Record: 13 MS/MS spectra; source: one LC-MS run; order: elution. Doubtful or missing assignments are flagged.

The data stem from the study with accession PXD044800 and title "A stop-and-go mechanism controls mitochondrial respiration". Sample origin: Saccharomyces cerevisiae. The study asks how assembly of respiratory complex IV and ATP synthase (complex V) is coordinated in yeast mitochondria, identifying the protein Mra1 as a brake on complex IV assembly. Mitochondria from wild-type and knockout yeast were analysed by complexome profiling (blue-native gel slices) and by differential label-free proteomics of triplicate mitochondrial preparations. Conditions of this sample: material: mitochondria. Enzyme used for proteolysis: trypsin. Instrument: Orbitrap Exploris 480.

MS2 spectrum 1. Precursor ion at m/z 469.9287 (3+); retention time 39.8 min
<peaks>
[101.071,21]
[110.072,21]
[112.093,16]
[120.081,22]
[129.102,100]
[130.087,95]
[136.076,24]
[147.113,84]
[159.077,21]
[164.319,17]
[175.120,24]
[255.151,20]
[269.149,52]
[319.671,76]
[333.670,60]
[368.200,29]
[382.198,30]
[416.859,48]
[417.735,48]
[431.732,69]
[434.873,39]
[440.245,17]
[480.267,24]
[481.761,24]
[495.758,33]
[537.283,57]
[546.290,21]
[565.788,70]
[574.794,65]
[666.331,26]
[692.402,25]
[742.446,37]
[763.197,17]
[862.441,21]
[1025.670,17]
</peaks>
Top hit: RSVH[+57.0215]EPVQTGLK
P(correct): 50%
Alternative assignments: [+57.0215]-RSVHEPVQTGLK - 20%
The site of the modification is ambiguous.
Peak labels (top candidate):
101.07 immonium Q
110.07 immonium H
129.10 y1-H2O
130.09 y1-NH3
147.11 y1
159.08 internal-TG
269.15 b4++
333.67 b5++
382.20 b6++
431.73 b7++
495.76 b8++
537.28 b4
546.29 b9++
565.79 b10-H2O++
574.79 b10++
666.33 b5
742.45 y7

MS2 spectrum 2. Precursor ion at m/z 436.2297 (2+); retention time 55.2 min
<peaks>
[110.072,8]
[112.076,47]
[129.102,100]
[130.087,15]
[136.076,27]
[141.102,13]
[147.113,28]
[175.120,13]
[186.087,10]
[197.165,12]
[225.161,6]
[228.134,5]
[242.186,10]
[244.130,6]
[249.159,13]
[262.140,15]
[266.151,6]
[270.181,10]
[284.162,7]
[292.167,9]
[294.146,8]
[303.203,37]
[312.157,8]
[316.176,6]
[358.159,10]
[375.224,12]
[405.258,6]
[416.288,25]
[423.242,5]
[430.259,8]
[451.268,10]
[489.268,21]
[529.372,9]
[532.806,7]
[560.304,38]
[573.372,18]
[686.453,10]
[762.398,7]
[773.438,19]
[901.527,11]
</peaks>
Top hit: [-18.0106]-ESIANLDK
P(correct): 70%
Peak labels:
129.10 y1-H2O
130.09 y1-NH3
147.11 y1
244.13 y2-H2O
262.14 y2
284.16 a3
294.15 b3-H2O
312.16 b3
375.22 y3
489.27 y4
560.30 y5

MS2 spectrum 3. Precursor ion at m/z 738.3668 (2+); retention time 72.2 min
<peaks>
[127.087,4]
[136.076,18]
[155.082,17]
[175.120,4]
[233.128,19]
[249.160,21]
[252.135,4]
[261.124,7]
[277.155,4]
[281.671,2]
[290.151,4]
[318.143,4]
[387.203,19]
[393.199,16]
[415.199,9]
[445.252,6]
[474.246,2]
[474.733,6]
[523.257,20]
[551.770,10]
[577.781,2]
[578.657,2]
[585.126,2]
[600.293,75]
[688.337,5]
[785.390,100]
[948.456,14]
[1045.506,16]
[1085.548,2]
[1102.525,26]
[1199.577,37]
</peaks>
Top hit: YIPGPYPNEQAAR
P(correct): 99%
Calculated monoisotopic mass: 1474.7205 Da
Mass error: -1.0 ppm
Share of listed intensity explained: 93%
Protein's organism: Saccharomyces cerevisiae
Stretches of unproven order: Y1-I2, N8-E9, Q10-A12
Peak labels:
127.09 internal-PG-CO
136.08 immonium Y
155.08 internal-PG
175.12 y1
233.13 internal-PY-CO
249.16 a2
252.14 internal-PGP
261.12 internal-PY
277.16 b2
318.14 internal-GPY
393.20 y7++
415.20 internal-PGPY
445.25 y4
474.73 y8++
523.26 y9++
551.77 y10++
600.29 y11++
688.34 y6
785.39 y7
948.46 y8
1045.51 y9
1102.53 y10
1199.58 y11

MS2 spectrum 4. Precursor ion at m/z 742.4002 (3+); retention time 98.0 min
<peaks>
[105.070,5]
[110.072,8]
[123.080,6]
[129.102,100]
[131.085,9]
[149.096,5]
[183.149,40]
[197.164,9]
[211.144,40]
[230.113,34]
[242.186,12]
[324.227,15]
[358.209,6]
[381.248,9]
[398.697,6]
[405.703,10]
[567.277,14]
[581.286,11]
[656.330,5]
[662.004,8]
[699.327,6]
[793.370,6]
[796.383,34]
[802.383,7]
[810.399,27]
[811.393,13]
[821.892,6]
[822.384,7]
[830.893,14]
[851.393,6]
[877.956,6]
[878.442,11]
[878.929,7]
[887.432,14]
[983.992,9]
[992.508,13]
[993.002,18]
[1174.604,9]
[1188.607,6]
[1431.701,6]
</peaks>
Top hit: none found

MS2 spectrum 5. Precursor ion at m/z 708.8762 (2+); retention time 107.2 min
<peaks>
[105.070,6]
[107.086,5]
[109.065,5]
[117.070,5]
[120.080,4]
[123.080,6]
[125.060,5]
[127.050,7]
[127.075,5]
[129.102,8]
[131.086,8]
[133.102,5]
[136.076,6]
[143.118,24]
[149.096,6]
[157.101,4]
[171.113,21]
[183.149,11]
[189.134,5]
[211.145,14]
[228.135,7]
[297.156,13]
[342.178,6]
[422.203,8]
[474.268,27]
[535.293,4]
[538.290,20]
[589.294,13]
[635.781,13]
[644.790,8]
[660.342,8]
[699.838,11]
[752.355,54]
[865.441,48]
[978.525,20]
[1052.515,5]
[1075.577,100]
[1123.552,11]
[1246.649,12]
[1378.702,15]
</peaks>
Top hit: GLGNPLLYDGVER[+14.0157]
P(correct): 50%
Alternative assignments: GLGNPLLYDGVE[+14.0157]R - 35%
The site of the modification is ambiguous.
Protein's organism: Saccharomyces cerevisiae
Peak labels (top candidate):
136.08 immonium Y
143.12 a2
171.11 b2
183.15 internal-PL-CO
189.13 y1
211.15 internal-PL
228.14 b3
342.18 b4
422.20 b5-NH3
474.27 y4
535.29 b6-NH3
538.29 y9++
589.29 y5
752.36 y6
865.44 y7
978.53 y8
1075.58 y9
1246.65 y11

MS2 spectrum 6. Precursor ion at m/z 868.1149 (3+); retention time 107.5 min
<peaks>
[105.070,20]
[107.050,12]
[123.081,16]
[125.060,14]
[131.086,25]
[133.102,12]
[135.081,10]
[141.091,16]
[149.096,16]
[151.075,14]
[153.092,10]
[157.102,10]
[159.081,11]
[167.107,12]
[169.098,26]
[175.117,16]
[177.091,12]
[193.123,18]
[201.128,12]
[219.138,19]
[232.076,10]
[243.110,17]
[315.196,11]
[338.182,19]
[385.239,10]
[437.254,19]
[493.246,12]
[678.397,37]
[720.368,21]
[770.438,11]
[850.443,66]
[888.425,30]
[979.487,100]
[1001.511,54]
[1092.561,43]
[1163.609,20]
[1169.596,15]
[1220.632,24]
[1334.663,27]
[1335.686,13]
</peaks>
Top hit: AC[+57.0215]TLAAK[+57.0215]DIPAVNGAIEGDQIVYR
P(correct): 55%
Alternative assignments: AC[+57.0215]TLAAKD[+57.0215]IPAVNGAIEGDQIVYR - 10%
The site of the modification is ambiguous.
Peak labels (top candidate):
169.10 internal-PA
175.12 y1
232.08 b2
243.11 internal-NGA
338.18 y2
437.25 y3
678.40 y5
720.37 b14++
850.44 y7
888.43 b8
979.49 y8
1001.51 b9
1092.56 y9
1163.61 y10
1169.60 b11
1220.63 y11
1334.66 y12

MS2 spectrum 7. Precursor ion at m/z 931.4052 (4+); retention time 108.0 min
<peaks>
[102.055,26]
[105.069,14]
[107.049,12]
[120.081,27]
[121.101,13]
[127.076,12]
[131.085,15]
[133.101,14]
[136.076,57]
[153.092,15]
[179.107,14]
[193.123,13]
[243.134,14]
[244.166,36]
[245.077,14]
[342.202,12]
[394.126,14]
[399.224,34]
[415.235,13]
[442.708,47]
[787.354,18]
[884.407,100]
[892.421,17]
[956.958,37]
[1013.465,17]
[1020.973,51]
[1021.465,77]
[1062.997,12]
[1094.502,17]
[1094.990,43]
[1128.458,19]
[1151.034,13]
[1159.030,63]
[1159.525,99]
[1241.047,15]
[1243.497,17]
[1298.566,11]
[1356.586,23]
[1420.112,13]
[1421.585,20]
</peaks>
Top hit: [+27.9949]-TLVGVSHTNEEVRNM[+15.9949]AEEFEYDDEPDEQGNPK
P(correct): 35%
Peak labels:
102.06 a1
120.08 immonium F
136.08 immonium Y
243.13 b2
244.17 y2
245.08 internal-DE
342.20 b3
394.13 internal-YDD
399.22 b4
415.24 y4
442.71 y8++
787.35 y7
884.41 y8
1013.47 y9
1020.97 b18++
1094.50 b19++
1128.46 y10
1159.03 b20++
1159.53 b20++ 13C
1243.50 y11
1420.11 b24++

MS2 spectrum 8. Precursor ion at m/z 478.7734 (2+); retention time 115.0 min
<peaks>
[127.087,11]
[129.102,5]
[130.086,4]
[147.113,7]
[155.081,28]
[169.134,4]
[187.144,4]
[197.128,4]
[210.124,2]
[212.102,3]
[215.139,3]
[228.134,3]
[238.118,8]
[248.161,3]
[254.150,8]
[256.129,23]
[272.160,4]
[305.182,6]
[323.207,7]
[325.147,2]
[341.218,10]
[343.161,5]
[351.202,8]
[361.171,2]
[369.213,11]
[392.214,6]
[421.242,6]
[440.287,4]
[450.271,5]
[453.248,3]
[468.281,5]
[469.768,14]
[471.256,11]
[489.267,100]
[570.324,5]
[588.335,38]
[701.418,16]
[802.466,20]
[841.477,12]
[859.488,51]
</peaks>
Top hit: PGTIVPSGTK
P(correct): 99%
Calculated monoisotopic mass: 955.5338 Da
Mass error: -1.7 ppm
Share of listed intensity explained: 96%
Protein's organism: Saccharomyces cerevisiae
Stretches of unproven order: none
Peak labels:
127.09 a2
129.10 y1-H2O
130.09 y1-NH3
147.11 y1
155.08 b2
169.13 internal-VP-CO
187.14 internal-TI-CO
197.13 internal-VP
215.14 internal-TI
228.13 a3
238.12 b3-H2O
248.16 y2
254.15 internal-GTI-H2O
256.13 b3
272.16 internal-GTI
305.18 y3
341.22 a4
343.16 internal-PSGT
351.20 b4-H2O
369.21 b4
392.21 y4
421.24 y9-H2O++
440.29 a5
450.27 b5-H2O
468.28 b5
469.77 p-H2O++
471.26 y5-H2O
489.27 y5
570.32 y6-H2O
588.34 y6
701.42 y7
802.47 y8
841.48 y9-H2O
859.49 y9

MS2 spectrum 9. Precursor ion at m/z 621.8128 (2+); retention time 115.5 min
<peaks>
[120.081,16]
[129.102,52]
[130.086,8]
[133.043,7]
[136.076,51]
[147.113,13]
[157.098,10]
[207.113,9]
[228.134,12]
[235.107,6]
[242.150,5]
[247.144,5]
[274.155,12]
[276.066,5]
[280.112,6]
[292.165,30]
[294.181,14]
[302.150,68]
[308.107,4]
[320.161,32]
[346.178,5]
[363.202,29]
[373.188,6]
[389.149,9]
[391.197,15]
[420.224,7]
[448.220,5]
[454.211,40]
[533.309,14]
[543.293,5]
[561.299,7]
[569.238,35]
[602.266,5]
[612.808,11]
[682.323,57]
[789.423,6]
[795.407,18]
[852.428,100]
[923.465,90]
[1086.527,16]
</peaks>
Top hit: [+27.9949]-KYAGILDC[+57.0215]FK
P(correct): 85%
Calculated monoisotopic mass: 1241.6114 Da
Mass error: -0.3 ppm
Share of listed intensity explained: 95%
Protein's organism: Saccharomyces cerevisiae
Stretches of unproven order: none
Peak labels:
120.08 immonium F
129.10 a1
130.09 y1-NH3
133.04 immonium C(cam)
136.08 immonium Y
147.11 y1
157.10 b1
207.11 internal-YA-CO
235.11 internal-YA
242.15 internal-AGI
276.07 internal-DC[+57.0215]
280.11 internal-C[+57.0215]F-CO
292.17 a2
294.18 y2
302.15 b2-H2O
308.11 internal-C[+57.0215]F
320.16 b2
363.20 a3
373.19 b3-H2O
389.15 internal-LDC[+57.0215]
391.20 b3
420.22 a4
448.22 b4
454.21 y3
533.31 a5
543.29 b5-H2O
561.30 b5
569.24 y4
612.81 p-H2O++
682.32 y5
795.41 y6
852.43 y7
923.47 y8
1086.53 y9

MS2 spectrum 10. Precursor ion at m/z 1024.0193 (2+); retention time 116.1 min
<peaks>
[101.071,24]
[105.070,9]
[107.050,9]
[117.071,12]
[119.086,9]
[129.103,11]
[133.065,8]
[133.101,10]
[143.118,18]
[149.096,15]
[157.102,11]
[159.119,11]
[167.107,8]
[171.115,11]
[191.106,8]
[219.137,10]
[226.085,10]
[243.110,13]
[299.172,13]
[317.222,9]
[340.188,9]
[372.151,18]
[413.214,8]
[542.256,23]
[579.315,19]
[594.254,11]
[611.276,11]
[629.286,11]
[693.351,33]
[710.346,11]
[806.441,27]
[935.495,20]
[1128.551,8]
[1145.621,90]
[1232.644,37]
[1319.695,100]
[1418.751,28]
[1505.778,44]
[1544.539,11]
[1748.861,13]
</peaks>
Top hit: AVQNESVSSPIELNFDAVK
P(correct): 99%
Calculated monoisotopic mass: 2046.0269 Da
Mass error: -1.4 ppm
Share of listed intensity explained: 79%
Protein's organism: Saccharomyces cerevisiae
Stretches of unproven order: A1-V2, P10-I11, F15-D16, A17-K19
Peak labels:
101.07 immonium Q
129.10 y1-H2O
143.12 a2
171.12 b2
243.11 internal-QN
299.17 b3
317.22 y3
340.19 internal-PIE
372.15 internal-QNE
413.21 b4
542.26 b5
579.32 y5
611.28 b6-H2O
629.29 b6
693.35 y6
710.35 b7-H2O
806.44 y7
935.50 y8
1145.62 y10
1232.64 y11
1319.70 y12
1418.75 y13
1505.78 y14
1748.86 y16

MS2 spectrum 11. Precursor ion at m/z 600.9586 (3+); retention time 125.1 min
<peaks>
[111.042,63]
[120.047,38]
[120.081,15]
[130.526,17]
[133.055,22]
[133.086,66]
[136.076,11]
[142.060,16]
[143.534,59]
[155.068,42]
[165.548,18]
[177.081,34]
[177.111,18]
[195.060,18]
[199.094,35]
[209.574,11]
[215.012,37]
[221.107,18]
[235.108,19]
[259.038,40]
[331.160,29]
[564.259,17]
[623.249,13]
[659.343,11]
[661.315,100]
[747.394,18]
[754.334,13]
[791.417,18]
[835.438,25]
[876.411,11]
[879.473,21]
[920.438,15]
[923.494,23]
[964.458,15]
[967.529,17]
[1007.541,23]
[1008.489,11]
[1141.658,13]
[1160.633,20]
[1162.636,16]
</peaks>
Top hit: DFQSYIVSSLPGSTDK[+57.0215]
P(correct): 20%
Alternative assignments: DFQSYIVSSLPGSTD[+57.0215]K - 20%
The site of the modification is ambiguous.
Peak labels (top candidate):
120.08 immonium F
136.08 immonium Y
235.11 a2
331.16 y6++
564.26 y5
623.25 b5-H2O
661.32 y6
754.33 b6

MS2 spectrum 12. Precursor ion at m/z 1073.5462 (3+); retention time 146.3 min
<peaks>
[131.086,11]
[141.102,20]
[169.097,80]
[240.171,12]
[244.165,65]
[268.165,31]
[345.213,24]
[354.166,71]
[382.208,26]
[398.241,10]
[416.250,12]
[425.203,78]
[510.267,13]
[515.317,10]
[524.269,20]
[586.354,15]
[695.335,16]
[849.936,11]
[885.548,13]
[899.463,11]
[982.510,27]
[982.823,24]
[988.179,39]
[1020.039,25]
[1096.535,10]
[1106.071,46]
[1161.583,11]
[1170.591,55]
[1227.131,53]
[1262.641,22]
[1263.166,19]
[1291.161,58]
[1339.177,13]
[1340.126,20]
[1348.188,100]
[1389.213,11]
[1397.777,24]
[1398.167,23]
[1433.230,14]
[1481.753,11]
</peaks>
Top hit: [+27.9949]-DIPAVNGAIEGDQIVYRDYTDISVAVATPK
P(correct): 85%
Calculated monoisotopic mass: 3217.6143 Da
Mass error: +0.8 ppm
Share of listed intensity explained: 85%
Protein's organism: Saccharomyces cerevisiae
Stretches of unproven order: D1-I2, G11-D12, Q13-I14, Y16-D21, I22-V24, P29-K30
Peak labels:
141.10 internal-PA-CO
169.10 internal-PA
244.17 y2
268.17 internal-PAV
345.21 y3
354.17 b3
382.21 internal-PAVN
398.24 y4-H2O
416.25 y4
425.20 b4
510.27 internal-PAVNGA
515.32 y5
524.27 b5
586.35 y6
695.34 b7
849.94 y15++
885.55 y9
899.46 y16++
988.18 y28+++
1020.04 y18++
1106.07 y20++
1161.58 y21-H2O++
1170.59 y21++
1227.13 y22++
1262.64 y23++
1291.16 y24++
1339.18 y25-H2O++
1348.19 y25++
1389.21 y26-NH3++
1433.23 y27++
1481.75 y28++

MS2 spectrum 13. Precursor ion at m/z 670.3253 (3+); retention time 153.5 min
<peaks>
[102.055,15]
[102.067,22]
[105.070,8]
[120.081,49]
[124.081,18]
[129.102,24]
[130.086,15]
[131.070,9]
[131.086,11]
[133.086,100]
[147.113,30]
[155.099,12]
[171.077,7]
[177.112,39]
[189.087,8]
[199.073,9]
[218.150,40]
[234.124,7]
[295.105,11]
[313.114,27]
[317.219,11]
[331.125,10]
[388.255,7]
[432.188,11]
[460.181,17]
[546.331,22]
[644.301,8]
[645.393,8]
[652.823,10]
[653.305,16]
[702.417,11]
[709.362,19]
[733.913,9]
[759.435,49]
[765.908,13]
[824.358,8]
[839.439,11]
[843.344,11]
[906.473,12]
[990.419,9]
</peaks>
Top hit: ESNFLIDFLM[+15.9949]GGVSAAVAK + an aluminium ion in place of three protons (+23.958 Da) (site open)
P(correct): 90%
Protein's organism: Saccharomyces cerevisiae
Peak labels:
102.06 a1
120.08 immonium F
129.10 y1-H2O
130.09 y1-NH3
147.11 y1
189.09 a2
199.07 b2-H2O
218.15 y2
313.11 b3-H2O
317.22 y3
331.13 b3
388.26 y4
460.18 b4-H2O
546.33 y6
644.30 y13-H2O++
645.39 y7
653.31 y13++
702.42 y8
759.44 y9
843.34 b7
906.47 y10
990.42 b8